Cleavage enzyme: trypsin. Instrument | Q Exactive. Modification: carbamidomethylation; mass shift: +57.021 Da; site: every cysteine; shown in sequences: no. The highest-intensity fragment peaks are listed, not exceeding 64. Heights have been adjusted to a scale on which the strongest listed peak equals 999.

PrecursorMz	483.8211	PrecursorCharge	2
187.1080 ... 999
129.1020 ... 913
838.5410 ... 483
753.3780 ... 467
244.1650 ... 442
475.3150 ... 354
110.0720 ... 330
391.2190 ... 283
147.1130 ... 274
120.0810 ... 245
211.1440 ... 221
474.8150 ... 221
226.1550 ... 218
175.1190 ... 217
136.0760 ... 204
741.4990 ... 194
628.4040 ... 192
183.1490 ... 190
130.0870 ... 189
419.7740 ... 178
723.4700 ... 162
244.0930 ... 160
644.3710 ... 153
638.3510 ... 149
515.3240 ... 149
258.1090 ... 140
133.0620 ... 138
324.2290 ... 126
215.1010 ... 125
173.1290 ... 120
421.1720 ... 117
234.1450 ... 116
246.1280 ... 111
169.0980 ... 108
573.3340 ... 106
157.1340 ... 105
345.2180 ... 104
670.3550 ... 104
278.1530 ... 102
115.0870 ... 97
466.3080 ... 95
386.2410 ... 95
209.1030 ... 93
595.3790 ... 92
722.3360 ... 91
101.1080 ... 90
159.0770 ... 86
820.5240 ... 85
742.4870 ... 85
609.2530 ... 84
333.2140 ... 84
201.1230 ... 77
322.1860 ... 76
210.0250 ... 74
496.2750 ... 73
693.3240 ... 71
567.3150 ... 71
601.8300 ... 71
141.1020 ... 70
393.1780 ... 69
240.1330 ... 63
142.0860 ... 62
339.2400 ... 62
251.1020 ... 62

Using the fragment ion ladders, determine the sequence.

A neutral mass of 965.628 Da follows from the precursor at m/z 483.8211 with charge 2+.

Reading from the C-terminal end, the y series starts at water plus a proton (19.018):
y1 147.1130: +128.0952 = K
y2 244.1650: +97.0520 = P
y3 345.2180: +101.0530 = T
y5 515.3240: +170.1060 = a gap that could be A + V, or G + L/I
y6 628.4040: +113.0800 = L/I
y7 741.4990: +113.0950 = L/I
y8 838.5410: +97.0420 = P
Difference between MH+ and the last y ion: 128.09 = K

b ladder (N-terminus first), start = proton (1.007):
b2 226.1550: +225.1477 = a gap that could be K + P
b3 339.2400: +113.0850 = L/I
b 723.4700: +384.2300 = a gap that this step does not resolve
b 820.5240: +97.0540 = P
Last b -> MH+ - H2O (whole peptide): 128.10 = K

These singly charged ions give only part of the sequence: KPLL[170.1060]TPK. L stands for leucine or isoleucine, which have the same mass.

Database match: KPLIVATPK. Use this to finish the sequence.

170.1060 Da is VA, whose residues add up to 170.106.
Total: 965.627 Da calculated, 965.628 Da from the precursor.

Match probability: 99%
Ion assignments: 147.1130 = y1, 244.1650 = y2, 345.2180 = y3, 515.3240 = y5, 628.4040 = y6, 741.4990 = y7, 838.5410 = y8, 419.7740 = y8++, 226.1550 = b2, 339.2400 = b3, 723.4700 = b7, 820.5240 = b8, 129.1020 = y1-H2O, 130.0870 = y1-NH3, 101.1080 = a1, 474.8150 = parent-H2O++, 475.3150 = parent-NH3++, 324.2290 = internal PLI, 595.3790 = internal PLIVAT